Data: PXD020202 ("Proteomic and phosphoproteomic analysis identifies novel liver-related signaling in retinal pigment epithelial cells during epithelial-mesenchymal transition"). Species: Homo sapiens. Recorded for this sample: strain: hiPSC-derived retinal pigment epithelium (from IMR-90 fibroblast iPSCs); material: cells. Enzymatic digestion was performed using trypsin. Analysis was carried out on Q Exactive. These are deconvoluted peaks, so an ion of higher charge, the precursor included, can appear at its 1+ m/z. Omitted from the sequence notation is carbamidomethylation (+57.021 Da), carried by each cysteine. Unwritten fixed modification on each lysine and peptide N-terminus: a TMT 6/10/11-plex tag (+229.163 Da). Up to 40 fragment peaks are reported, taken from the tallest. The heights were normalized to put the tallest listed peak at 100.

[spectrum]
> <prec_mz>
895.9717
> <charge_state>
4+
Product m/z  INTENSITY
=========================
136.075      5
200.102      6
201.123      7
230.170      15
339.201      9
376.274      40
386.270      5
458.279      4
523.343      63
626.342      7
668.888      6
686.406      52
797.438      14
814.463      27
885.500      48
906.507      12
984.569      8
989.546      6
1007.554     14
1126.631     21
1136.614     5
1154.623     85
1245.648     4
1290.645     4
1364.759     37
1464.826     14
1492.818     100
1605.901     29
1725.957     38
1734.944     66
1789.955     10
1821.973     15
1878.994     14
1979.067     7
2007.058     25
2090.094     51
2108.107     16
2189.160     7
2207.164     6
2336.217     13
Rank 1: RPASHQTFPLQLESGQTVECTVAQYFK - high, 99%
Mods: only the fixed ones
Molecular formula: C154[13C]8H252N40[15N]2O47S
Calculated monoisotopic mass: 3579.8550 Da
Matched intensity: 94%
Observed mass: 3579.858 Da
Order taken from the database: P2-Q6, C20-T21
Peak identities:
y(1): 376.274
y(2): 523.343
y(3): 686.406
y(4): 814.463
y(5): 885.500
y(6): 984.569
y(8): 1245.648
b(1): 386.270
b(6): 906.507
b(7): 1007.554
b(8): 1154.623
b(9)^2: 626.342
b(10): 1364.759
b(11): 1492.818
b(12): 1605.901
b(13): 1734.944
b(14): 1821.973
b(15): 1878.994
b(16): 2007.058
b(17): 2108.107
b(18): 2207.164
b(19): 2336.217
y(4)-NH3: 797.438
b(7)-H2O: 989.546
b(8)-H2O: 1136.614
b(17)-H2O: 2090.094
b(18)-H2O: 2189.160
b(21)-NH3^2: 1290.645
a(8): 1126.631
a(11): 1464.826
a(16): 1979.067
AQ internal: 200.102
TV internal: 201.123
PLQ internal: 339.201
imm(Y): 136.075
cleaved tag: 230.170